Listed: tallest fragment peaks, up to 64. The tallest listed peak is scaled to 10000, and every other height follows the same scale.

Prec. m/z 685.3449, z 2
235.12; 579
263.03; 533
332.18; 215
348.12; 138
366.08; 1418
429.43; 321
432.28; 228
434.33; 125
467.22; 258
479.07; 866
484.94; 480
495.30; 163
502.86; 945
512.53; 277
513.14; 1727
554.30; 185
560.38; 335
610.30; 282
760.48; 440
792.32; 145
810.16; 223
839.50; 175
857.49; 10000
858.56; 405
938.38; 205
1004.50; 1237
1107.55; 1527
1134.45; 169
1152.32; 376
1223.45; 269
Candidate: DFCFPSLQTIAK
Confidence: 99%
Alternatives: n/a
PTMs: none | Theoretical neutral mass: 1368.6748 Da | Explained intensity: 87% | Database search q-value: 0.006 | Observed mass: 1368.675 Da
Annotated peaks: {"235.12": "a2", "263.03": "b2", "348.12": "b3-18", "366.08": "b3", "429.43": "y8^2", "432.28": "y4", "502.86": "y9^2", "513.14": "b4", "560.38": "y5", "610.30": "b5", "760.48": "y7", "792.32": "b7-18", "839.50": "y8-18", "857.49": "y8", "858.56": "y8 13C", "938.38": "b8", "1004.50": "y9", "1107.55": "y10", "1134.45": "b10-18", "1223.45": "b11"}

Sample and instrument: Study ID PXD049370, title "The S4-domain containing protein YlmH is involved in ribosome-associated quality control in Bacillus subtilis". In terms of species, the sample is from Bacillus subtilis subsp. subtilis str. 168. Sample details: strain: 168; material: cells; medium: LB; extract: anti-FLAG affinity pull-down, in-gel tryptic digest. The digesting enzyme was trypsin. The instrument used was Q Exactive Plus. MS2 resolution: low (0.5 m/z tolerance).